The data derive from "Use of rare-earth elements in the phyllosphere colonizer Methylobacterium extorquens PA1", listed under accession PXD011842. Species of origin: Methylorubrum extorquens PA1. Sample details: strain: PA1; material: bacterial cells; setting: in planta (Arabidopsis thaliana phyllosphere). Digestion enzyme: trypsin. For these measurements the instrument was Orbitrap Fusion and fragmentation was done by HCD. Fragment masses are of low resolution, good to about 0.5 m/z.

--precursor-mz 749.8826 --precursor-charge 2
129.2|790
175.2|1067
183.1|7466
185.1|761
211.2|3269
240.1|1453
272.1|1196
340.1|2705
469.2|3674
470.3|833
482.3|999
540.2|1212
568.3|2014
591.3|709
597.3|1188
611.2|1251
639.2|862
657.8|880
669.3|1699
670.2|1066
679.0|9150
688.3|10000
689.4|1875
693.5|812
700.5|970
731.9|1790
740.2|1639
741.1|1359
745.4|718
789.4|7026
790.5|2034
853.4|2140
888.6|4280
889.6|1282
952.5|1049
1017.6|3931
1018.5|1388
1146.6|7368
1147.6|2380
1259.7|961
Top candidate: AAPIEEVTPGMIDR
Confidence: 0.99
Formula: C64H107N17O22S; Mass error: +0.6 ppm; Intensity explained: 60%; Bonds covered: 9 of 13; Protein's organism: Methylorubrum extorquens
Peaks accounted for:
129.2|790 "none"
175.2|1067 "y1"
183.1|7466 "none"
185.1|761 "none"
211.2|3269 "none"
240.1|1453 "b3"
272.1|1196 "y2-18"
340.1|2705 "none"
469.2|3674 "none"
470.3|833 "none"
482.3|999 "b5"
540.2|1212 "none"
568.3|2014 "none"
591.3|709 "y5"
597.3|1188 "none"
611.2|1251 "b6"
639.2|862 "none"
657.8|880 "none"
669.3|1699 "none"
670.2|1066 "none"
679.0|9150 "y12(2+)"
688.3|10000 "y6"
689.4|1875 "y6 isotope"
693.5|812 "none"
700.5|970 "none"
731.9|1790 "none"
740.2|1639 "none"
741.1|1359 "none"
745.4|718 "none"
789.4|7026 "y7"
790.5|2034 "y7 isotope"
853.4|2140 "none"
888.6|4280 "y8"
889.6|1282 "y8 isotope"
952.5|1049 "none"
1017.6|3931 "y9"
1018.5|1388 "y9 isotope"
1146.6|7368 "y10"
1147.6|2380 "y10 isotope"
1259.7|961 "y11"